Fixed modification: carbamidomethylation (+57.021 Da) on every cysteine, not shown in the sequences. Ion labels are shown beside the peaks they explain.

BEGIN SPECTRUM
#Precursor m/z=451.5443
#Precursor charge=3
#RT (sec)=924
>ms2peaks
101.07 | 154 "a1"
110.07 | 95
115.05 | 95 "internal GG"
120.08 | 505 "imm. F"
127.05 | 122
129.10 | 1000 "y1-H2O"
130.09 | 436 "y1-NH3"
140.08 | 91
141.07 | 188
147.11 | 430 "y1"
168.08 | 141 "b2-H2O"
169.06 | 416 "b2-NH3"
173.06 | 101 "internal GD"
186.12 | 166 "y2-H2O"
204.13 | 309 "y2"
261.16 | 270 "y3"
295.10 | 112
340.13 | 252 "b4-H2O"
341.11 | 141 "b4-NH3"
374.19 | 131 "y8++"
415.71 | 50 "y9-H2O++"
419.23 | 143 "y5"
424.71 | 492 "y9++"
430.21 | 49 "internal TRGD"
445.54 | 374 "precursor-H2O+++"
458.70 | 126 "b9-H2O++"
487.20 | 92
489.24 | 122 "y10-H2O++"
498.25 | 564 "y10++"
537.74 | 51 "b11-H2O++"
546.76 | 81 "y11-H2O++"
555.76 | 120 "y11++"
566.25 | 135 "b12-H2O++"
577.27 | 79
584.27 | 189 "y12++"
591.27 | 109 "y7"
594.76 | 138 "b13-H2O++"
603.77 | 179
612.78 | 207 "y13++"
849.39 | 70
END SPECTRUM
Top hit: QGGDFTRGDGTGGK, high
Formula: C54H85N19O22 | Theoretical neutral mass: 1351.6117 Da | Precursor error: -0.4 ppm | Intensity explained: 88% | From protein: Peptidyl-prolyl cis-trans isomerase B (PPIB, P23284) | Location: 103-116 | Measured neutral mass: 1351.611 Da | Residues the ladder does not order: G8-D9, G10-T11

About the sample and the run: The material is from Homo sapiens. Recorded for this sample: material: lung tissue; clinical group: lung squamous cell carcinoma tumor; method: label-free LC-MS/MS, Q Exactive, basic reversed-phase fractionation; fraction: bRPLC fraction 07. Peptides were fragmented with HCD.